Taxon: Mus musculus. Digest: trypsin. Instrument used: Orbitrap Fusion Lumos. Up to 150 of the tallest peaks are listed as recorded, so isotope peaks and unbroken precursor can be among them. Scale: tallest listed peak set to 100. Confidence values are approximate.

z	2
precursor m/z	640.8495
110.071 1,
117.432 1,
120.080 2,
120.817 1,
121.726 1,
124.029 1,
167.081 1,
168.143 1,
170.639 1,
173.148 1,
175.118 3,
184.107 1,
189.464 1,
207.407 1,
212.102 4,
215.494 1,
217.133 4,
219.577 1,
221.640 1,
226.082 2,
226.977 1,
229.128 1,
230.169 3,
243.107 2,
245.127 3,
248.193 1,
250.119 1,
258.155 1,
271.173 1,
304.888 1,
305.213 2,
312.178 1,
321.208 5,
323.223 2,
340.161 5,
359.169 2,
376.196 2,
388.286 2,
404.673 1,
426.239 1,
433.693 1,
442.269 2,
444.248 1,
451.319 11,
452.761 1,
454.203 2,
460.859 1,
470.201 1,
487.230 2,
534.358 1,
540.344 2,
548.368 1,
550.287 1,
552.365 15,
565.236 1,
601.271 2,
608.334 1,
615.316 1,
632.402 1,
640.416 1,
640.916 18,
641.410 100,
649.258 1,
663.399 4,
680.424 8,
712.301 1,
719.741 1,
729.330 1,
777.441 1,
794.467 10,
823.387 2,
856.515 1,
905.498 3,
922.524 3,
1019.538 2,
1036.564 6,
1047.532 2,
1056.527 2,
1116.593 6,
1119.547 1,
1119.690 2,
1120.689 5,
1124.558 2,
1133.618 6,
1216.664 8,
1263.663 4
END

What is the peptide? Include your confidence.
FPNQNQTK[+304.2071], high

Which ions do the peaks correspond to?
552.365 y2, 451.319 y1, 794.467 y4, 680.424 y3, 1133.618 y7, 1036.564 y6, 1116.593 y7-NH3, 340.161 PNQ internal, 212.102 PN internal, 663.399 y3-NH3, 217.133 a2, 245.127 b2, 922.524 y5, 905.498 y5-NH3, 359.169 b3, 120.080 imm F, 305.213 whole tag, 243.107 NQ internal, 487.230 b4, 454.203 PNQN internal, 1019.538 y6-NH3, 601.271 b5, 777.441 y4-NH3, 729.330 b6, 452.761 y5-H2O 2+, 534.358 y2-H2O, 184.107 PN-CO internal, 470.201 b4-NH3, 712.301 b6-NH3